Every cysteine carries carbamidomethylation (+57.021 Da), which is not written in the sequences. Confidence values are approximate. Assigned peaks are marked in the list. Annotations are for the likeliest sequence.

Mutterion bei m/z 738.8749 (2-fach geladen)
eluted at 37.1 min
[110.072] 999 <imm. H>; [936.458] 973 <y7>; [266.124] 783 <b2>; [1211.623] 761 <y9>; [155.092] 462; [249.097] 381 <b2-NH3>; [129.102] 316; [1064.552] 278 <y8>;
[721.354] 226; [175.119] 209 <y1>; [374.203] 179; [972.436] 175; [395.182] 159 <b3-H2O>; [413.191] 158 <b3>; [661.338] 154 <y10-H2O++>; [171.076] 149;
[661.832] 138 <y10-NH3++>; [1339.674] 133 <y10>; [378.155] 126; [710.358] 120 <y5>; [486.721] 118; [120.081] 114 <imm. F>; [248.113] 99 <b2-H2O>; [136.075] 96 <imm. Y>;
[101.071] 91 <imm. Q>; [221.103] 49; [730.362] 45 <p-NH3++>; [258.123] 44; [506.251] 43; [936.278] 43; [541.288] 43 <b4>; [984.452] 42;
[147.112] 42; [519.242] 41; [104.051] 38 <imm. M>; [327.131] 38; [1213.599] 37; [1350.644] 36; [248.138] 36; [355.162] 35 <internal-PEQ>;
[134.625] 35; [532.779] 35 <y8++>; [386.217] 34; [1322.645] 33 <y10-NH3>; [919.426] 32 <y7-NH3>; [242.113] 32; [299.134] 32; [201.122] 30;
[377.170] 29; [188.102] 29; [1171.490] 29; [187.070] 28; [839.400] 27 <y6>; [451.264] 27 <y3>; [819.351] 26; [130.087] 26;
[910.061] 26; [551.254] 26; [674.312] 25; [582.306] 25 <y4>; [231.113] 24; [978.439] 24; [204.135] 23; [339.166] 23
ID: HQFKPEQMLYR, probability 99%
Modifications: none; Chemical formula: C67H101N19O17S; Calculated mass: 1475.7344 Da; Precursor error: +0.6 ppm; Cleavages seen: 9 of 10; Protein match: Phosphatidylinositol 3,4,5-trisphosphate-dependent Rac exchanger 2 protein (PREX2, Q70Z35); Neutral mass: 1475.735 Da; Order taken from the database: L9-Y10

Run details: Biological source: Homo sapiens. Frozen tumor tissue digested with trypsin; label-free nanoLC-MS/MS on Ultimate 3000 RSLC with EASY-Spray C18 50 cm column coupled to Q Exactive Plus, data-dependent top-15 HCD acquisition. Enzyme used for proteolysis: trypsin. The instrument was Q Exactive Plus, and the fragmentation method was HCD.